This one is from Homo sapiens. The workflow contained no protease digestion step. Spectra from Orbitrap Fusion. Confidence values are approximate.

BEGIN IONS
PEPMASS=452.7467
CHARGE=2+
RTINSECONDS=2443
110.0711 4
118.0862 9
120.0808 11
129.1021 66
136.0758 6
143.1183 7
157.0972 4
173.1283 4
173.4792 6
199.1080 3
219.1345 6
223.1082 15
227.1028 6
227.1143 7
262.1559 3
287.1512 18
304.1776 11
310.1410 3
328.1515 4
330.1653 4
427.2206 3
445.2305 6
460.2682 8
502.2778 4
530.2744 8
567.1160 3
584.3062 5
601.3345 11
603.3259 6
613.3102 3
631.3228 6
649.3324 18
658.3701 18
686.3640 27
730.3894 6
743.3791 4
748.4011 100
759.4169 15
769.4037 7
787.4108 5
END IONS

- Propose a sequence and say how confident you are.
  GVFRPETV
Confidence: very strong, 99%

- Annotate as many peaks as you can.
  - 118.09: y1
- 120.08: F immonium
- 129.10: a2
- 157.10: b2
- 199.11: internal-PE-CO
- 219.13: y2
- 227.10: internal-PE
- 304.18: internal-FR
- 310.14: internal-PET-H2O
- 328.15: internal-PET
- 330.17: y3-H2O
- 427.22: y4-H2O
- 445.23: y4
- 460.27: b4
- 530.27: internal-FRPE
- 584.31: y5-NH3
- 601.33: y5
- 658.37: a6
- 686.36: b6
- 730.39: y6-H2O
- 748.40: y6
- 759.42: a7
- 769.40: b7-H2O
- 787.41: b7

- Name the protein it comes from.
  Angio-associated migratory cell protein (AAMP, Q13685), residues 296 to 303.